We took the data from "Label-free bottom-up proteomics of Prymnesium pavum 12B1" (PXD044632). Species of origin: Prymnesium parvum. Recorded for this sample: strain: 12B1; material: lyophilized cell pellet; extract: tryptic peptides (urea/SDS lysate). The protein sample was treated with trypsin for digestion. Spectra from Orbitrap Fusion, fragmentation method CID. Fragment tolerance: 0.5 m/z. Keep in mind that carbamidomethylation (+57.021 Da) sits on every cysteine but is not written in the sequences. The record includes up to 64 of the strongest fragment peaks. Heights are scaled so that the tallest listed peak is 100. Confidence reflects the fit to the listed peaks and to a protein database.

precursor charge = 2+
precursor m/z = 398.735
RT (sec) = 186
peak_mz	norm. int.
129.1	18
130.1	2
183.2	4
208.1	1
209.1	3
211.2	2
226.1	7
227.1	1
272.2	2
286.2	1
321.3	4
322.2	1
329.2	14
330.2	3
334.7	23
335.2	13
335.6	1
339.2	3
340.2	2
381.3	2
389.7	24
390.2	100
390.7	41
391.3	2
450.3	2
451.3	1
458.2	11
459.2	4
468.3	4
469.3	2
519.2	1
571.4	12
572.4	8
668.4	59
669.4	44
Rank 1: KPIEGPR
P(correct): 0.99
Mods: none | Elemental formula: C35H61N11O10 | Intensity explained: 40% | Bonds covered: 5 of 6 | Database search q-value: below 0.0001 | Stretches of unproven order: P6-R7
Peak labels: 209.1 = b2-NH3; 226.1 = b2; 272.2 = y2; 321.3 = b3-H2O; 329.2 = y3; 334.7 = y6(2+); 339.2 = b3; 389.7 = p-H2O(2+); 458.2 = y4; 459.2 = y4 isotope; 468.3 = b4; 571.4 = y5; 668.4 = y6